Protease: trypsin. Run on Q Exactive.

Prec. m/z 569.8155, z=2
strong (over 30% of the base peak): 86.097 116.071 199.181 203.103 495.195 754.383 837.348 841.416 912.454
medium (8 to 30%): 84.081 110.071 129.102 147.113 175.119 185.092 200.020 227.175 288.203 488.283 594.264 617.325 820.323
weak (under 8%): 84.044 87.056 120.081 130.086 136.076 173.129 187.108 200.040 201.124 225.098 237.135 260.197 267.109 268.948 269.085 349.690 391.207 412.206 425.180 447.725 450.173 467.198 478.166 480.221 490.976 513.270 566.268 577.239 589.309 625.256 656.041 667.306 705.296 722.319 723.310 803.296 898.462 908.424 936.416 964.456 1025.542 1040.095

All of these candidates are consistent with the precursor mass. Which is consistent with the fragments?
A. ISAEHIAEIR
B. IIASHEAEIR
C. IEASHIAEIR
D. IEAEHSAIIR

B, peptide IIASHEAEIR.

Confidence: 99%
Peaks accounted for:
  912.454 y8
  86.097 Imm-L/I
  754.383 y6
  841.416 y7
  199.181 a2
  110.071 Imm-H
  617.325 y5
  288.203 y2
  488.283 y4
  175.119 y1
  227.175 b2
  1025.542 y9
  225.098 internal SH
  84.044 Imm-E-H2O
  267.109 internal HE
  412.206 y7-H2O^2
  425.180 internal ASHE
  513.270 y9^2
  447.725 y8-H2O^2
Likely co-fragmented peptide: NNEHVQDVSP (2+), giving y1 116.071, y2 203.103, b4 495.195, b5 594.264, b6 722.319, b7 837.348, b8 936.416